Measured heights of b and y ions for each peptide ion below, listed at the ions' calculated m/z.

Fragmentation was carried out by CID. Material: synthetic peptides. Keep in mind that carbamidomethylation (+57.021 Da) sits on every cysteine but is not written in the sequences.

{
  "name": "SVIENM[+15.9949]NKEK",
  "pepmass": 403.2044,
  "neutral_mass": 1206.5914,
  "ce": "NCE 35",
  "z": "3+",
  "peaks": [[187.108, 8, "b2"], [390.189, 1, "y6++"], [454.711, 5, "y7++"], [466.729, 4, "b8++"], [511.253, 100, "y8++"], [531.250, 1, "b9++"]]
}

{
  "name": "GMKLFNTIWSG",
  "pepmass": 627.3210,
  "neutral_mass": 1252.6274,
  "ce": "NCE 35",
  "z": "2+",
  "peaks": [[317.164, 5, "b3"], [349.151, 40, "y3"], [396.707, 2, "b7++"], [430.248, 12, "b4"], [453.249, 5, "b8++"], [462.235, 8, "y4"], [533.290, 10, "y9++"], [546.289, 23, "b9++"], [563.282, 18, "y5"], [577.317, 100, "b5"], [589.805, 70, "b10++"], [598.810, 30, "y10++"], [677.325, 24, "y6"], [691.360, 19, "b6"], [792.407, 17, "b7"], [824.394, 14, "y7"], [905.491, 93, "b8"], [937.478, 16, "y8"], [1065.573, 6, "y9"], [1091.571, 42, "b9"]]
}

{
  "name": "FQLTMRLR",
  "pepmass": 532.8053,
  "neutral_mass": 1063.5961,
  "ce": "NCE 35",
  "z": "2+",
  "peaks": [[175.119, 35, "y1"], [276.134, 100, "b2"], [288.203, 19, "y2"], [338.700, 7, "y5++"], [389.218, 18, "b3"], [395.242, 25, "y6++"], [444.304, 12, "y3"], [445.749, 4, "b7++"], [459.271, 32, "y7++"], [490.266, 9, "b4"], [575.345, 14, "y4"], [676.392, 42, "y5"], [777.408, 40, "b6"], [789.476, 54, "y6"], [890.492, 58, "b7"], [917.535, 5, "y7"]]
}

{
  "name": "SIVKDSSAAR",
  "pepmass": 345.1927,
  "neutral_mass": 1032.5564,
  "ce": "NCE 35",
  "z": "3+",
  "peaks": [[201.123, 11, "b2"], [202.616, 1, "y4++"], [246.156, 2, "y2"], [317.193, 2, "y3"], [367.693, 3, "y7++"], [417.227, 100, "y8++"], [606.284, 1, "y6"]]
}

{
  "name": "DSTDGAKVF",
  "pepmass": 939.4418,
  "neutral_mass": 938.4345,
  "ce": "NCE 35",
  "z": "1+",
  "peaks": [[393.250, 6, "y3"], [476.162, 1, "b5"], [521.308, 11, "y5"], [547.199, 17, "b6"], [636.335, 2, "y6"], [675.294, 12, "b7"], [737.383, 3, "y7"], [774.363, 100, "b8"], [824.415, 18, "y8"]]
}

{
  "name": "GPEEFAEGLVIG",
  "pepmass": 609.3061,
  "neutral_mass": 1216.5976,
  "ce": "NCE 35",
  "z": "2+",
  "peaks": [[189.123, 10, "y2"], [284.124, 3, "b3"], [288.192, 13, "y3"], [401.276, 3, "y4"], [413.167, 26, "b4"], [458.297, 26, "y5"], [560.235, 46, "b5"], [587.340, 59, "y6"], [631.272, 36, "b6"], [658.377, 49, "y7"], [760.315, 44, "b7"], [805.445, 44, "y8"], [817.336, 3, "b8"], [930.420, 28, "b9"], [934.488, 3, "y9"], [1029.489, 100, "b10"]]
}

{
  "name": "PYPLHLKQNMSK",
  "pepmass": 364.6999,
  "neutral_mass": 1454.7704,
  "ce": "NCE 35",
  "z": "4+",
  "peaks": [[147.113, 4, "y1"], [183.096, 4, "y3++"], [234.145, 13, "y2"], [261.123, 13, "b2"], [304.663, 10, "b5++"], [326.524, 2, "b8+++"], [329.180, 12, "y8+++"], [358.176, 3, "b3"], [399.225, 100, "y10+++"], [408.218, 4, "b10+++"], [424.737, 22, "y7++"], [425.253, 15, "b7++"], [437.229, 5, "b11+++"], [453.580, 46, "y11+++"], [471.260, 7, "b4"], [479.228, 7, "y4"], [489.282, 5, "b8++"], [493.266, 14, "y8++"], [546.303, 2, "b9++"], [549.808, 7, "y9++"], [598.334, 16, "y10++"], [607.287, 5, "y5"], [608.319, 3, "b5"], [611.824, 2, "b10++"], [735.382, 1, "y6"]]
}

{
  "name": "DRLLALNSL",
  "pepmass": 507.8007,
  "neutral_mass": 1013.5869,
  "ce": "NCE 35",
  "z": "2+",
  "peaks": [[219.134, 35, "y2"], [272.135, 4, "b2"], [333.177, 23, "y3"], [385.219, 8, "b3"], [398.737, 12, "b7++"], [442.253, 100, "b8++"], [446.261, 15, "y4"], [450.287, 19, "y8++"], [498.303, 62, "b4"], [517.298, 10, "y5"], [569.341, 35, "b5"], [630.382, 2, "y6"], [682.425, 73, "b6"], [743.466, 4, "y7"], [796.468, 56, "b7"], [883.500, 25, "b8"]]
}

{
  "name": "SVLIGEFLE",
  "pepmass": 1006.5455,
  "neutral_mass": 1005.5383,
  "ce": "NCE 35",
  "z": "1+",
  "peaks": [[300.192, 4, "b3"], [408.213, 3, "y3"], [413.276, 9, "b4"], [470.297, 1, "b5"], [537.255, 6, "y4"], [594.277, 21, "y5"], [599.340, 19, "b6"], [707.361, 57, "y6"], [746.408, 94, "b7"], [820.445, 64, "y7"], [859.492, 100, "b8"]]
}

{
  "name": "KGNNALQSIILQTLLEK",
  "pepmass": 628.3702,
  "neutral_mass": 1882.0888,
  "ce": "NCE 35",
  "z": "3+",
  "peaks": [[243.127, 10, "b5++"], [251.665, 2, "y4++"], [276.155, 15, "y2"], [299.669, 4, "b6++"], [300.167, 4, "b3"], [363.698, 2, "b7++"], [366.219, 5, "y6++"], [389.239, 65, "y3"], [407.214, 10, "b8++"], [414.210, 12, "b4"], [422.761, 19, "y7++"], [463.756, 43, "b9++"], [479.303, 36, "y8++"], [485.247, 11, "b5"], [502.324, 48, "y4"], [520.298, 100, "b10++"], [535.845, 12, "y9++"], [576.840, 54, "b11++"], [579.361, 8, "y10++"], [598.331, 25, "b6"], [603.371, 63, "y5"], [640.870, 7, "b12++"], [643.390, 4, "y11++"], [691.394, 55, "b13++"], [699.932, 6, "y12++"], [726.389, 15, "b7"], [731.430, 77, "y6"], [735.451, 2, "y13++"], [747.936, 71, "b14++"], [792.472, 6, "y14++"], [804.478, 48, "b15++"], [813.421, 19, "b8"], [844.514, 70, "y7"], [849.493, 7, "y15++"], [868.999, 63, "b16++"], [878.004, 8, "y16++"], [926.505, 42, "b9"], [957.598, 70, "y8"], [1039.589, 23, "b10"], [1070.682, 2, "y9"], [1152.674, 4, "b11"], [1157.714, 4, "y10"]]
}

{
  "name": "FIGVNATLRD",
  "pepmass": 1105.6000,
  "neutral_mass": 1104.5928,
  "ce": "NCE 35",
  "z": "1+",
  "peaks": [[403.230, 12, "y3"], [417.250, 10, "b4"], [504.278, 21, "y4"], [531.293, 14, "b5"], [575.315, 30, "y5"], [602.330, 9, "b6"], [689.358, 19, "y6"], [703.377, 18, "b7"], [788.426, 16, "y7"], [816.461, 24, "b8"], [845.448, 24, "y8"], [958.532, 6, "y9"], [972.562, 100, "b9"]]
}

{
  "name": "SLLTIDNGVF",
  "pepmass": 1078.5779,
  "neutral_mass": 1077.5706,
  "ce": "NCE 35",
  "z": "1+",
  "peaks": [[415.255, 3, "b4"], [436.219, 2, "y4"], [528.339, 5, "b5"], [551.246, 6, "y5"], [643.366, 11, "b6"], [664.330, 12, "y6"], [757.409, 8, "b7"], [765.378, 45, "y7"], [814.430, 23, "b8"], [878.462, 88, "y8"], [913.499, 100, "b9"]]
}